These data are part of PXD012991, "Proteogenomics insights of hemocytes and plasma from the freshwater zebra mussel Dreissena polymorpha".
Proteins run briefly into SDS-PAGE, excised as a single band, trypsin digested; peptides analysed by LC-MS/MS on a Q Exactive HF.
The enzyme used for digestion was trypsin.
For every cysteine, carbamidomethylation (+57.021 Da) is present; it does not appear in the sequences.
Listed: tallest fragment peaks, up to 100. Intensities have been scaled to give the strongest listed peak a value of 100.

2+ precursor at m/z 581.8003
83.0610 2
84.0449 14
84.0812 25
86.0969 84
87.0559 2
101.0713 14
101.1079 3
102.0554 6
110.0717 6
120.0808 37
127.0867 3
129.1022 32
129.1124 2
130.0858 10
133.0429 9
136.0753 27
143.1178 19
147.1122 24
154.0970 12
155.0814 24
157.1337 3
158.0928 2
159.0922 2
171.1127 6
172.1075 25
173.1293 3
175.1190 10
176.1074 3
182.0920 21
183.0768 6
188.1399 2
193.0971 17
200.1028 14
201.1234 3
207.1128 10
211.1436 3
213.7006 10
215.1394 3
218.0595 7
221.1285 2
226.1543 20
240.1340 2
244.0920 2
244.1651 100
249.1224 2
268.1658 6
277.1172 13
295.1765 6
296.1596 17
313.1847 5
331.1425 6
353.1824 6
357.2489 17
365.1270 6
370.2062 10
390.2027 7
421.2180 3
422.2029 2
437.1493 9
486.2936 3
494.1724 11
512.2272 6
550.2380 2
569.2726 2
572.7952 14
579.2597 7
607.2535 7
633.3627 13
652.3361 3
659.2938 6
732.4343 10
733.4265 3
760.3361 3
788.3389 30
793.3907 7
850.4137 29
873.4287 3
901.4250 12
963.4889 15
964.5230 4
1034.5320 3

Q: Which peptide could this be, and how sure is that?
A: QALGCFELPK, very strong, 99%

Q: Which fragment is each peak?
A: 84.0449: imm(E-H2O); 84.0812: imm(K-NH3); 86.0969: imm(L/I); 101.0713: a1; 101.1079: imm(K); 102.0554: imm(E); 120.0808: imm(F); 129.1022: y1-H2O; 130.0858: y1-NH3; 133.0429: imm(C(cam)); 143.1178: internal LG-CO; 147.1122: y1; 171.1127: internal LG; 172.1075: a2; 182.0920: b2-H2O; 183.0768: b2-NH3; 200.1028: b2; 211.1436: internal LP; 218.0595: internal GC; 226.1543: y2-H2O; 244.1651: y2; 249.1224: internal FE-CO; 277.1172: internal FE; 295.1765: b3-H2O; 296.1596: b3-NH3; 313.1847: b3; 331.1425: internal LGC; 353.1824: b4-NH3; 357.2489: y3; 365.1270: internal GCF; 370.2062: b4; 390.2027: internal FEL; 437.1493: internal CFE; 486.2936: y4; 494.1724: internal GCFE; 512.2272: b5-H2O; 572.7952: precursor-H2O++; 633.3627: y5; 659.2938: b6-H2O; 788.3389: b7-H2O; 793.3907: y6; 850.4137: y7; 901.4250: b8-H2O; 963.4889: y8; 1034.5320: y9

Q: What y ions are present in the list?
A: y1, y2, y3, y4, y5, y6, y7, y8 and y9.

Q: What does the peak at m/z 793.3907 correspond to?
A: For m/z 793.3907, the assignment is y6: the last 6 residues (CFELPK), charge 1+.

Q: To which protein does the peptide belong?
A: Uncharacterized protein (DPMN_101509, A0A9D4R964), residues 135 to 144.

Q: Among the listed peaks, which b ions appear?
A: b2, b3 and b4.